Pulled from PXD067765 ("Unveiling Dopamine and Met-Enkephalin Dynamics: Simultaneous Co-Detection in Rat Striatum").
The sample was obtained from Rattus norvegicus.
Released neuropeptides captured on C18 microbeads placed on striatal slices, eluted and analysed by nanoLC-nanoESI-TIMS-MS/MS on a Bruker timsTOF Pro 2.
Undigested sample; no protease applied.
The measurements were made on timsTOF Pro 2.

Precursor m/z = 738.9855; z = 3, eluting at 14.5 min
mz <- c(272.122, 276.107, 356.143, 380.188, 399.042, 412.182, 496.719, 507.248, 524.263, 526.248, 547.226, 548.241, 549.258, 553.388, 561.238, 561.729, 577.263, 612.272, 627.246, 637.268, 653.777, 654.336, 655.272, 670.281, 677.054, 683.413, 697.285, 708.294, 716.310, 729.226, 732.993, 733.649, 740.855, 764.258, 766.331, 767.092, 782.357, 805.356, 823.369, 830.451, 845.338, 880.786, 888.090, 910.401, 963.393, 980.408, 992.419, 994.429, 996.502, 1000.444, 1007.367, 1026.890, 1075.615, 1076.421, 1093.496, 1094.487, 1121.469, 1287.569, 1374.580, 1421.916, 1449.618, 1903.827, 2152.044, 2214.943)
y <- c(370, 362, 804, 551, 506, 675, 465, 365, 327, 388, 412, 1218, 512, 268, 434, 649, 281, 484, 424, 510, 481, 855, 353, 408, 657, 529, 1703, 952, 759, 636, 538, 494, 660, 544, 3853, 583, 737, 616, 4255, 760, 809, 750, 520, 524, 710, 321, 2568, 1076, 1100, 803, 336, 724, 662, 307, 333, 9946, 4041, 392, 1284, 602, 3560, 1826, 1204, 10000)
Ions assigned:
mz,ion
2214.94,prec
1094.49,y9
823.37,y6
1121.47,b10
766.33,b7
1449.62,y12
992.42,b9
1374.58,b13-H2O
356.14,int. PEE
716.31,y12-H2O^2
805.36,y6-H2O
732.99,prec-H2O^3
910.40,y7
612.27,y10^2
496.72,b9^2
561.24,b10^2
272.12,int. PSS
524.26,int. PSELP
980.41,y8-NH3
Best hit: SDHPSELPEEPSSPQERM[+15.9949]F (confidence 0.90)
Modifications: oxidation on M18; Chemical formula: C93H139N25O36S; Theoretical neutral mass: 2213.9535 Da; Mass error: -8.5 ppm; Share of listed intensity explained: 60%; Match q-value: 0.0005; Observed mass: 2213.935 Da